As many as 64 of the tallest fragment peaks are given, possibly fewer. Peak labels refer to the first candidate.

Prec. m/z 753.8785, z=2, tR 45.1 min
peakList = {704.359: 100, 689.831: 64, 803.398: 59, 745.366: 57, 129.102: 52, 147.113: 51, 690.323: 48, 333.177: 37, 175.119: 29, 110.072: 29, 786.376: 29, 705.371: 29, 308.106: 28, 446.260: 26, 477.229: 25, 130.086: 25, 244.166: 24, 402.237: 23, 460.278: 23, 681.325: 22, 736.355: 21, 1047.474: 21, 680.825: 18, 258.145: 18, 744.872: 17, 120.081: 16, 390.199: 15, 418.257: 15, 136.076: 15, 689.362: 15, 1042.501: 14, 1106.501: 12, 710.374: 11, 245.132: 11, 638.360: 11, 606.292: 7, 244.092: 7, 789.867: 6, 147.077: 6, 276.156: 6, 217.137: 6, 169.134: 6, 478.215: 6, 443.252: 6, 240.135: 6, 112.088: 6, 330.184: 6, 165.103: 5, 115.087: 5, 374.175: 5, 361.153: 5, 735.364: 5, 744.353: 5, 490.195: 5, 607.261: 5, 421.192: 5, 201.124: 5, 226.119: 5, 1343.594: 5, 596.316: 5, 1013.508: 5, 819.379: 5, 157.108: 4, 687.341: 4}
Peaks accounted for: {"147.11": "y1", "276.16": "y2", "333.18": "y3", "390.20": "y4", "477.23": "y5", "704.36": "y7", "819.38": "y8", "1047.47": "y10", "460.28": "b3", "803.40": "b6", "680.83": "b12++", "129.10": "y1-H2O", "130.09": "y1-NH3", "258.15": "y2-H2O", "443.25": "b3-NH3", "786.38": "b6-NH3", "1013.51": "b8-NH3", "744.87": "parent-H2O++", "745.37": "parent-NH3++", "201.12": "int LS", "244.09": "int GGE", "112.09": "R-NH3 immonium", "120.08": "F immonium", "681.33": "b12++ iso1"}
Putative peptide: RFRPMDNLSGGEK [near certain]
Molecular formula: C63H103N21O20S; Theoretical neutral mass: 1505.7409 Da; Protein match: Structural maintenance of chromosomes protein 1A (SMC1A, Q14683); Organism: Homo sapiens

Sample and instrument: The origin of the sample is Homo sapiens. The digestion used trypsin. The data were collected using HCD fragmentation.